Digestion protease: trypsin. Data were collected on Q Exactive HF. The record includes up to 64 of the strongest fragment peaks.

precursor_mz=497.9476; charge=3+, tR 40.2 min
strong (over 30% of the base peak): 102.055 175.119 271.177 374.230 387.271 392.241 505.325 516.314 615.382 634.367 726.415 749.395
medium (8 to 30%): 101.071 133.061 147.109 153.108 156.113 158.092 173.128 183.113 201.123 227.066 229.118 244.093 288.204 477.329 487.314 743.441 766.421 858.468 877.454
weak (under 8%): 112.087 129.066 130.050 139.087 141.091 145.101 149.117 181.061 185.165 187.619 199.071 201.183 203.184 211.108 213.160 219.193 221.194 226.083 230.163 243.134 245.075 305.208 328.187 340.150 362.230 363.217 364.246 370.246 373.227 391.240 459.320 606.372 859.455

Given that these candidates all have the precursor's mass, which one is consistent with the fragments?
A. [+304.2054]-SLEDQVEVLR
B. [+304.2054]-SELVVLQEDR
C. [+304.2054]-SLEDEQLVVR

Selected: A, [+304.2054]-SLEDQVEVLR. Matched b and y ions by option: 12 for A, 4 for B and 7 for C.

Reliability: high
Peaks accounted for: 516.314: y4, 392.241: b1, 175.119: y1, 102.055: E immonium, 615.382: y5, 505.325: b2, 387.271: y3, 634.367: b3, 726.415: y6-NH3, 271.177: y2-NH3, 749.395: b4, 229.118: internal VE, 487.314: b2-H2O, 201.123: internal VE-CO, 288.204: y2, 244.093: internal DQ, 101.071: Q immonium, 227.066: internal ED-H2O, 477.329: a2, 858.468: y7, 743.441: y6, 158.092: y1-NH3, 877.454: b5, 185.165: internal VL-CO, 606.372: a3, 328.187: internal VEV, 364.246: a1, 859.455: b5-H2O, 211.108: internal VE-H2O, 213.160: internal VL, 245.075: internal ED, 370.246: y3-NH3, 112.087: R-NH3 immonium, 243.134: internal LE, 363.217: y6-H2O++